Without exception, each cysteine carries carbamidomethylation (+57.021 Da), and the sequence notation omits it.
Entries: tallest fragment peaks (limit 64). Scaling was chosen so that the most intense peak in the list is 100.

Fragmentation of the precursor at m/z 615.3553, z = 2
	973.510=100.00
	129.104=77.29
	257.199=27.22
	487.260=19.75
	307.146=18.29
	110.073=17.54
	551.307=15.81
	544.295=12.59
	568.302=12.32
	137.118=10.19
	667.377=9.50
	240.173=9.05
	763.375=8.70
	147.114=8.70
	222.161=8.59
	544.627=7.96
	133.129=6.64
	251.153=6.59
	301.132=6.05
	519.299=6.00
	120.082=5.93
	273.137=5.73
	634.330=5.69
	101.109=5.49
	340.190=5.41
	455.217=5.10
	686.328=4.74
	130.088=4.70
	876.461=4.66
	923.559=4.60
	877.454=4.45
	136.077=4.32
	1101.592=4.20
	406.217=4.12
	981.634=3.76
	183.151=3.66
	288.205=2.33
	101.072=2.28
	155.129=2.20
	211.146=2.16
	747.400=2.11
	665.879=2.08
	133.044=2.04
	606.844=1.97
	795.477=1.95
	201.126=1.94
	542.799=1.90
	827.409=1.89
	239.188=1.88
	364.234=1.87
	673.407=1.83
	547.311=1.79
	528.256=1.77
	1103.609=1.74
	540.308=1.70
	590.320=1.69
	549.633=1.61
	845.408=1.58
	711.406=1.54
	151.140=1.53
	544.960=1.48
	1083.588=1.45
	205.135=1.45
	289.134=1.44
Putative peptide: KKPLEDLVCK
Reliability: 0.99
Could also be: n/a
Mods: only the fixed ones; Formula: C54H96N14O16S; Calculated monoisotopic mass: 1228.6849 Da; Intensity explained: 71%
Peak identities: y8+ at 973.510; y1-H2O+ at 129.104; b2+ at 257.199; y8++ at 487.260; y2+ at 307.146; y9++ at 551.307; int. PLEDL at 568.302; b2-NH3+ at 240.173; y6+ at 763.375; y1+ at 147.114; y4+ at 519.299; y5+ at 634.330; a1+ at 101.109; int. PLE at 340.190; int. PLED at 455.217; y1-NH3+ at 130.088; y7+ at 876.461; b8+ at 923.559; y9+ at 1101.592; y3+ at 406.217; int. PL-CO at 183.151; int. PL at 211.146; imm C(cam) at 133.044; prec-NH3++ at 606.844; y9-NH3++ at 542.799; b2-H2O+ at 239.188; b6+ at 711.406; b9+ at 1083.588; y2-H2O+ at 289.134

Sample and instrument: The sample under study is from Homo sapiens. Sample conditions: extract: whole proteome; method: triplex SILAC (light/medium/heavy), basic reversed-phase fractionation, Q Exactive; silac mix: light lenalidomide 1 uM, medium lenalidomide 10 uM, heavy DMSO; fraction: 02. For digestion, trypsin was used. Fragmentation mode: HCD.